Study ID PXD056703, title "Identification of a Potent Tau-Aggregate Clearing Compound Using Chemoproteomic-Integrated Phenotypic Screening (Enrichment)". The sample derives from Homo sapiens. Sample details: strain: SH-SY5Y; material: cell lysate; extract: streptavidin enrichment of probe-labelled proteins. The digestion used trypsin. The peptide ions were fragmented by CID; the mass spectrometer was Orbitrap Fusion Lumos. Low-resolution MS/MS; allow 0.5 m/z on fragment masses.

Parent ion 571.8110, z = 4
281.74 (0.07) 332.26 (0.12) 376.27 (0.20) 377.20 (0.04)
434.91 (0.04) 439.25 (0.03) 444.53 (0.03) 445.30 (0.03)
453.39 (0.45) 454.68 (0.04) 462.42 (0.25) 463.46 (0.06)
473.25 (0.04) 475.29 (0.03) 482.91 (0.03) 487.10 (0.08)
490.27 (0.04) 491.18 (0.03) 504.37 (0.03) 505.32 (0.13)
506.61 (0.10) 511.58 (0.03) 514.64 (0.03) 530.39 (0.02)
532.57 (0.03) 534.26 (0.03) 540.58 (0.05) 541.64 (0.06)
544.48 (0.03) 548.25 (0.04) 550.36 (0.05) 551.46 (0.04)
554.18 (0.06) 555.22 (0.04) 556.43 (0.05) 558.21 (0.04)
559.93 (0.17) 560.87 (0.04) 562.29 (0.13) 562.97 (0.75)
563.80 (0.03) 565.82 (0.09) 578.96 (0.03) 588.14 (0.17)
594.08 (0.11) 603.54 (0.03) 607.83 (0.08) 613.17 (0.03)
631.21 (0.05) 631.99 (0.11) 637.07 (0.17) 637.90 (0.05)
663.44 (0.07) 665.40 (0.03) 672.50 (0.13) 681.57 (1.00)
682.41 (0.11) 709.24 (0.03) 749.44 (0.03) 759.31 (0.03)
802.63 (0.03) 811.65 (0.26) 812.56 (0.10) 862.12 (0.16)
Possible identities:
1. EFK[+229.1629]DREDLVPYTGEK[+229.1629], probability 99%
Theoretical neutral mass: 2283.2153 Da
Precursor error: -0.2 ppm
Share of listed intensity explained: 52%
Cleavages seen: 8 of 14
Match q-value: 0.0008
Protein's organism: Homo sapiens
Measured neutral mass: 2283.215 Da
Residues the ladder does not order: E1-D4, E6-L8, P10-Y11
What each peak is:
376.27 → y1
505.32 → y2
562.29 → y3
663.44 → y4
332.26 → y4²⁺
462.42 → y6²⁺
749.44 → b4
453.39 → b5²⁺
631.99 → b8²⁺
681.57 → b9²⁺
811.65 → b11²⁺
862.12 → b12²⁺
594.08 → b13³⁺
637.07 → b14³⁺
672.50 → b9-H2O²⁺
377.20 → y1 isotope